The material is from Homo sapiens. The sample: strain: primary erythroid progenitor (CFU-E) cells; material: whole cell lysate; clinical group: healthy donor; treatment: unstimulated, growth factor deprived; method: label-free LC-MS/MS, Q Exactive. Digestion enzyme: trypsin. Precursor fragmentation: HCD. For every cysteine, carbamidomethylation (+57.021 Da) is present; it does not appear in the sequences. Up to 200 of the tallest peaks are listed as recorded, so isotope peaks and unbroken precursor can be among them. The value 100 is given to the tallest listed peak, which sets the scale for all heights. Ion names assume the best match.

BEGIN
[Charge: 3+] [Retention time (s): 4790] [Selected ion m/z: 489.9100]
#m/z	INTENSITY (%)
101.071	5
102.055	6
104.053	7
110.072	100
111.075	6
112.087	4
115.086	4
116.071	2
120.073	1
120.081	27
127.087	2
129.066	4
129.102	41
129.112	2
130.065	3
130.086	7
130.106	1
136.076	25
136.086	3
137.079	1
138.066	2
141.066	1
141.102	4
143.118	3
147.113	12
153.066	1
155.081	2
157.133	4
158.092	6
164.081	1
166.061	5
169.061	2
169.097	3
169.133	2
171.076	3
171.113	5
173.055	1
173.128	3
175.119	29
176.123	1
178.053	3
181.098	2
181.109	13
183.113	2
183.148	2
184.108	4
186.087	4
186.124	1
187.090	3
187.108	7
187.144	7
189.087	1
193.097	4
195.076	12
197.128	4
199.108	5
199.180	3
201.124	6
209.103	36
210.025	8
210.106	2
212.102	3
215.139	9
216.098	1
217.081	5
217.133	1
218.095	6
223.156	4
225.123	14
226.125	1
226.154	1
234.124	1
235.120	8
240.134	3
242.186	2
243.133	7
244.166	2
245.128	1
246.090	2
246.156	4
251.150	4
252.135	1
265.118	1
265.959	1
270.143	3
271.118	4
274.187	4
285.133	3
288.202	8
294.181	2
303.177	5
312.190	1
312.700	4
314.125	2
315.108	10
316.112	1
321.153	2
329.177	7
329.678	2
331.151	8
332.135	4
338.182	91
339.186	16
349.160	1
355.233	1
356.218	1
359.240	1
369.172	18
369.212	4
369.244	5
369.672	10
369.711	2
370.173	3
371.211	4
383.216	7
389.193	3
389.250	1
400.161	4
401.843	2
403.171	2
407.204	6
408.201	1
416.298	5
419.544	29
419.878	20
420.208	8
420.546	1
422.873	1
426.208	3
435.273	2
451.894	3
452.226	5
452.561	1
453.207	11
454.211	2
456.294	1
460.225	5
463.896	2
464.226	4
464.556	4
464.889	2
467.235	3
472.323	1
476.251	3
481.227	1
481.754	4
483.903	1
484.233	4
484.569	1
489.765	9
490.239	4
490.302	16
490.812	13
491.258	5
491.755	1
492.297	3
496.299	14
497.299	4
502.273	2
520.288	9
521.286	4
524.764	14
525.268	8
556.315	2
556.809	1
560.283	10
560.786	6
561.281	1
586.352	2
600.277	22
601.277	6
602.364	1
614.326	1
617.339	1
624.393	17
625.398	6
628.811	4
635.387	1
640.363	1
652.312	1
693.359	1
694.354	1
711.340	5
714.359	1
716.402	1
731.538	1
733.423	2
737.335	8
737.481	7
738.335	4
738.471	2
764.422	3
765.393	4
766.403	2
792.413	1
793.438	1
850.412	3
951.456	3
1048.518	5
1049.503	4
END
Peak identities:
immonium H 110.072
y2+ 338.182
HA internal 209.103
y10+++ 419.544
y1+ 175.119
immonium F 120.081
immonium Y 136.076
y4+ 600.277
y10+++ iso1 419.878
y5++ 369.172
y2+ iso1 339.186
y8++ 524.764
HA-CO internal 181.109
b2-NH3+ 195.076
y3+ 453.207
y9++ 560.283
y5++ iso1 369.672
TI internal 215.139
PH internal 235.120
b3-H2O+ 331.151
y5+ 737.335
y8++ iso1 525.268
TI-CO internal 187.144
y4+ iso1 601.277
HAPT internal 407.204
immonium H iso1 111.075
y1-NH3+ 158.092
y9++ iso1 560.786
y8+ 1048.518
PTIHFN[Deamidated] internal 711.340
y11+++ iso1 452.226
PT internal 199.108
PT-CO internal 171.113
y5+ iso1 738.335
a2+ 184.108
immonium R-NH3 112.087
precursor-NH3+++ 484.233
TI-H2O internal 197.128
HFN[Deamidated] internal 400.161
y10++ 628.811
AP-CO internal 141.102
b3-NH3+ 332.135
IH internal 251.150
IH-CO internal 223.156
y11+++ 451.894
APT internal 270.143
HF internal 285.133
b2+ 212.102
y7-H2O++ 467.235
AP internal 169.097
y5++ iso2 370.173
y6+ 850.412
b8-NH3++ 426.208
PT-H2O internal 181.098
y2-NH3+ 321.153
HA internal iso1 210.106
y3+ iso1 454.211
PTI-H2O internal 294.181
immonium R 129.112
b4-NH3+ 403.171
PHAPTI internal 617.339
PTI internal 312.190
y11+++ iso2 452.561
y1+ iso1 176.123
precursor-H2O+++ 483.903
precursor-NH3+++ iso1 484.569
APT-H2O internal 252.135
b3+ 349.160
b7-NH3+ 714.359
immonium Y iso1 137.079
Proposed peptide: NPHAPTIHFN[Deamidated]YR [0.99]
Formula: C67H94N20O18; Error: +1.8 ppm; Matched intensity: 58%; Bond coverage: 10 of 11; From protein: Oxygen-dependent coproporphyrinogen-III oxidase, mitochondrial (CPOX, P36551); Protein positions: 251-262; Organism: Homo sapiens; Order not fixed by the main ion series: P5-T6